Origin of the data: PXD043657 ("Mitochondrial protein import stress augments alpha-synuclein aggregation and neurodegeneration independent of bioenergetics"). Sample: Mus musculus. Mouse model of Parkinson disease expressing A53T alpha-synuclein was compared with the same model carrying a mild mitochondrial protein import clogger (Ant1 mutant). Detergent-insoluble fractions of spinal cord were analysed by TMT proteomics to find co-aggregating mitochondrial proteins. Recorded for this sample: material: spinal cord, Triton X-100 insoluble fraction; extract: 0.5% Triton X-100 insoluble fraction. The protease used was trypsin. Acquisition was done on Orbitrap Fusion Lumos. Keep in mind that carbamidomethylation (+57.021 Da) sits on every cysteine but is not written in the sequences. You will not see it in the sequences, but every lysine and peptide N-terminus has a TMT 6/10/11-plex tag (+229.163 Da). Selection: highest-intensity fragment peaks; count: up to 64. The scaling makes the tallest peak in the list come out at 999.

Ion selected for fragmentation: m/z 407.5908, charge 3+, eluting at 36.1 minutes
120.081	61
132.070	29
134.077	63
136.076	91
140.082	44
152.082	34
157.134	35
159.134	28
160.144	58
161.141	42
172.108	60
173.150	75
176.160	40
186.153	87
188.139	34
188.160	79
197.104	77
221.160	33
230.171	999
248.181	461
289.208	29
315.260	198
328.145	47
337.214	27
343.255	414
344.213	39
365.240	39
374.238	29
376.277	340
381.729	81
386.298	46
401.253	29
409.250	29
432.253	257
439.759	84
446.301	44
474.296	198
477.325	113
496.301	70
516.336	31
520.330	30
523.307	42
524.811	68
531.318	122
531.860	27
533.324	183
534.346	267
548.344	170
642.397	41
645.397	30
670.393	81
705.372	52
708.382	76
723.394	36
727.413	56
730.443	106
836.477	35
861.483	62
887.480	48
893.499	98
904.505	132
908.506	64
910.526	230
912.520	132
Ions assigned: y(1) at 376.277; y(2) at 477.325; y(3) at 534.346; y(5)^2+ at 374.238; y(6)^2+ at 439.759; b(1) at 343.255; b(2) at 474.296; b(3) at 531.318; b(4)^2+ at 344.213; y(3)-H2O at 516.336; y(4)-NH3^2+ at 337.214; y(5)-NH3 at 730.443; y(6)-NH3 at 861.483; b(4)-NH3 at 670.393; b(5)-NH3 at 727.413; a(1) at 315.260; a(2) at 446.301; intact tag at 230.171
Likeliest peptide: LMGRGTK
Probability: 0.99
Molecular formula: C47[13C]8H99N13[15N]2O13S; Calculated mass: 1219.7477 Da; Error: +2.4 ppm; Share of listed intensity explained: 47%; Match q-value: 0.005; Source protein: Myelin proteolipid protein (Plp1, P60202); Measured neutral mass: 1219.751 Da; Stretches of unproven order: none